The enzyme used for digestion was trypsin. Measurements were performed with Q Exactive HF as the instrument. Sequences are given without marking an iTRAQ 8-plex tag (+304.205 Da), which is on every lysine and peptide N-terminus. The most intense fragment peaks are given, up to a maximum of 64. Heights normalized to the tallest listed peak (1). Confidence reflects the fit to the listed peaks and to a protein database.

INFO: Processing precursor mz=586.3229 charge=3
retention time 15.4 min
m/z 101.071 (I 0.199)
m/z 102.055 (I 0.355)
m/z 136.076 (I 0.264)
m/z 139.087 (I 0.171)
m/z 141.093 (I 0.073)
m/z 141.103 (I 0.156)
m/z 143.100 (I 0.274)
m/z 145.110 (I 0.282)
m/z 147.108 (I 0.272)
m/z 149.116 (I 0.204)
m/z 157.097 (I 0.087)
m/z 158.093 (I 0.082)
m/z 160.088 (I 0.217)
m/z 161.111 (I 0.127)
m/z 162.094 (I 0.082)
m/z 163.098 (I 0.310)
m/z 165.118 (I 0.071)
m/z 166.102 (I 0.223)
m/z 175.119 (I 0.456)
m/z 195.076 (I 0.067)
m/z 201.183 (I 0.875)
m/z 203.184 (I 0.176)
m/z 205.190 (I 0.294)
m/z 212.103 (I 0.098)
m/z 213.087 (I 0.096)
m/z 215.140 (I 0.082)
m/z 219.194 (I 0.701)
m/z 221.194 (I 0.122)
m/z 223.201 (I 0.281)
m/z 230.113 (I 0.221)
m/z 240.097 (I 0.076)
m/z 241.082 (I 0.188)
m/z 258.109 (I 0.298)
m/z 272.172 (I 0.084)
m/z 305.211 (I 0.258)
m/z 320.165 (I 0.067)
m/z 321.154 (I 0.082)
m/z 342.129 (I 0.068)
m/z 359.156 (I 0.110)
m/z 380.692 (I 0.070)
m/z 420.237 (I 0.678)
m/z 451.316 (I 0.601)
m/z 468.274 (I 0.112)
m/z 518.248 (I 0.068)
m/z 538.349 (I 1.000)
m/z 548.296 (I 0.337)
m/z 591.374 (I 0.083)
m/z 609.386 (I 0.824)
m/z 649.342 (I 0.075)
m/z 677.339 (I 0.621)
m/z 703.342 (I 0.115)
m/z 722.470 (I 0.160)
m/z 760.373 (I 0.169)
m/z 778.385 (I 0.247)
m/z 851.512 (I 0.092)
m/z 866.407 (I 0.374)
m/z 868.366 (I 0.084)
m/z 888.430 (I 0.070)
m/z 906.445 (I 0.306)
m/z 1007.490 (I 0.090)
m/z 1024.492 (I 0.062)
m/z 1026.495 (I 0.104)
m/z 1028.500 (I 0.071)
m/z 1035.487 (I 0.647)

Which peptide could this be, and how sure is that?
DQETQELASK (99%)

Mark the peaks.
101.071  immonium Q
102.055  immonium E
305.211  tag ion
359.156  int QET
420.237  b1
451.316  y1
538.349  y2
548.296  b2
591.374  y3-H2O
609.386  y3
649.342  a3
677.339  b3
722.470  y4
760.373  b4-H2O
778.385  b4
851.512  y5
888.430  b5-H2O
906.445  b5
1007.490  a6
1035.487  b6

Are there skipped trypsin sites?
The peptide contains none.

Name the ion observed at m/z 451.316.
m/z 451.316 = y1; the last residue (K), charge 1+.

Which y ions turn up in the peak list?
y1, y2, y3, y4 and y5.